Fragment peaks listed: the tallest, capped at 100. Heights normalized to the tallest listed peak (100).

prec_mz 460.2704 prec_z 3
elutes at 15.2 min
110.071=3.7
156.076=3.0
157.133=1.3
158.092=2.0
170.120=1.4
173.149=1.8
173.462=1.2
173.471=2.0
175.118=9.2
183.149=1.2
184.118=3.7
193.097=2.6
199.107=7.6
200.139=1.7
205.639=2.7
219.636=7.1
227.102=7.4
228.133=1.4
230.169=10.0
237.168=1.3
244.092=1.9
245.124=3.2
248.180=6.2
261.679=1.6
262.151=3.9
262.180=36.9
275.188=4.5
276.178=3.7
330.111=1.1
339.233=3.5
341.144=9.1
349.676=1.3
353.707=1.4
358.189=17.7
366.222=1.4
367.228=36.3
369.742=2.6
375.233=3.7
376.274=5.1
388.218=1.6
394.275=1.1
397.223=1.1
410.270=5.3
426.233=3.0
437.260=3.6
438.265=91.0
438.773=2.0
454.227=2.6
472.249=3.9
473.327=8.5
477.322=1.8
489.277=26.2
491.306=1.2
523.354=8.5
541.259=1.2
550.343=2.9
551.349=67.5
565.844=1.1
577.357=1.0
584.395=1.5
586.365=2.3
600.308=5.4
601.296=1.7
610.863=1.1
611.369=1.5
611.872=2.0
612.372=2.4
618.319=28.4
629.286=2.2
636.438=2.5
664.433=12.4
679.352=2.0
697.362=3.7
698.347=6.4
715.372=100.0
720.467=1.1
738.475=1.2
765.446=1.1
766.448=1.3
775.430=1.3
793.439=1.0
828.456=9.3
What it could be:
  [TMT6plex]-HAILPENLSR [0.99]
Intensity explained: 80%
Bond coverage: 9 of 9
Neutral mass: 1377.789 Da
Fragment annotation:
  110.071 immonium H
  158.092 y1-NH3+
  175.118 y1+
  184.118 b1++
  199.107 internal PE-CO
  200.139 internal NL-CO
  219.636 b2++
  227.102 internal PE
  228.133 internal NL
  230.169 whole tag
  244.092 internal EN
  245.124 y2-NH3+
  262.151 y2+
  276.178 b3++
  339.233 a1+
  341.144 internal PEN
  349.676 y6-NH3++
  358.189 y6++
  367.228 b1+
  375.233 y3+
  410.270 a2+
  438.265 b2+
  454.227 internal LPEN
  472.249 y4-NH3+
  489.277 y4+
  523.354 a3+
  541.259 internal PENLS
  551.349 b3+
  600.308 y5-H2O+
  601.296 y5-NH3+
  618.319 y5+
  636.438 a4+
  664.433 b4+
  697.362 y6-H2O+
  698.347 y6-NH3+
  715.372 y6+
  828.456 y7+

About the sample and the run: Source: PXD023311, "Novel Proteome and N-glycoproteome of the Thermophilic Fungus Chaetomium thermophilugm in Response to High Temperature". The sample under study is from Thermochaetoides thermophila. Recorded for this sample: strain: CGMCC 3.17990; material: mycelium; medium: CCM medium; time: 3 days growth; temperature: 30, 50 and 55 °C mixed in one TMT set; fraction: 9. For digestion, trypsin was used. Precursors were fragmented using HCD; instrument: Q Exactive Plus.